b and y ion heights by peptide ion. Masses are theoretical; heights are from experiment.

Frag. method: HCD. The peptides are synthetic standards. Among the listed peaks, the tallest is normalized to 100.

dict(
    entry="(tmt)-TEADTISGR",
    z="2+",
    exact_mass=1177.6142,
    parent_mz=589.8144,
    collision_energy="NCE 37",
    mzs=np.array([175.119, 232.140, 319.172, 331.218, 360.188, 432.257, 460.260, 531.298, 533.304, 646.325, 648.331, 719.368, 747.372, 848.411, 860.456, 947.488, 1004.510]),
    intensities=np.array([30, 6, 6, 14, 2, 9, 18, 9, 100, 92, 7, 26, 52, 18, 23, 12, 17]),
    assignment=["y1", "y2", "y3", "b1", "y7 2+", "y4", "b2", "b3", "y5", "b4", "y6", "y7", "b5", "y8", "b6", "b7", "b8"]
)

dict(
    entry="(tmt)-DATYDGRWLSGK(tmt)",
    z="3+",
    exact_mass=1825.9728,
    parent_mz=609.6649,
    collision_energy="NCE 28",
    mzs=np.array([345.197, 376.276, 416.234, 433.297, 504.751, 516.811, 520.329, 633.413, 680.345, 706.380, 741.899, 795.372, 819.493, 852.394]),
    intensities=np.array([11, 7, 5, 11, 11, 100, 27, 14, 5, 2, 11, 50, 11, 2]),
    assignment=["b1", "y1", "b2", "y2", "b7 2+", "y7 2+", "y3", "y4", "b4", "y10 2+", "y11 2+", "b5", "y5", "b6"]
)

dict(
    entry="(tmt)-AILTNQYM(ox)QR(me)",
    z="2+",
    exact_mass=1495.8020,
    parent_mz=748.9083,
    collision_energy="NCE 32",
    mzs=np.array([189.135, 301.207, 317.193, 414.291, 464.229, 527.375, 627.292, 628.423, 742.466, 755.350, 870.525, 970.441, 1033.588, 1083.525, 1180.623, 1196.609, 1308.682]),
    intensities=np.array([44, 100, 12, 95, 4, 64, 4, 31, 23, 5, 40, 16, 23, 17, 6, 12, 4]),
    assignment=["y1", "b1", "y2", "b2", "y3", "b3", "y4", "b4", "b5", "y5", "b6", "y7", "b7", "y8", "b8", "y9", "b9"]
)

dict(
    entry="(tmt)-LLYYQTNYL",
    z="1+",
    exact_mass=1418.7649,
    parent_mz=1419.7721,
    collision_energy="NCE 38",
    mzs=np.array([295.165, 343.254, 456.338, 619.402, 782.465, 910.524, 1011.571, 1125.614]),
    intensities=np.array([2, 100, 100, 65, 19, 12, 3, 3]),
    assignment=["y2", "b1", "b2", "b3", "b4", "b5", "b6", "b7"]
)

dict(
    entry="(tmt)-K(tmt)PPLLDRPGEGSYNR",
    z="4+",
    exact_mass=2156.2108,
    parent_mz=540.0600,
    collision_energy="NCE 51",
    mzs=np.array([175.119, 289.162, 294.218, 342.744, 391.270, 440.201, 447.812, 452.225, 459.299, 504.355, 518.252, 521.320, 539.257, 540.328, 561.868, 575.765, 587.428, 596.279, 688.849, 725.321, 737.376, 782.343, 785.902, 879.396, 894.618]),
    intensities=np.array([100, 13, 79, 28, 4, 4, 31, 12, 3, 5, 20, 2, 14, 4, 18, 2, 32, 52, 4, 11, 6, 31, 9, 71, 2]),
    assignment=["y1", "y2", "b1 2+", "b2 2+", "b3 2+", "y8 2+", "b4 2+", "y3", "b8 3+", "b5 2+", "y9 2+", "b10 3+", "y4", "b11 3+", "b6 2+", "y10 2+", "b1", "y5", "y12 2+", "y6", "y13 2+", "y7", "y14 2+", "y8", "b4"]
)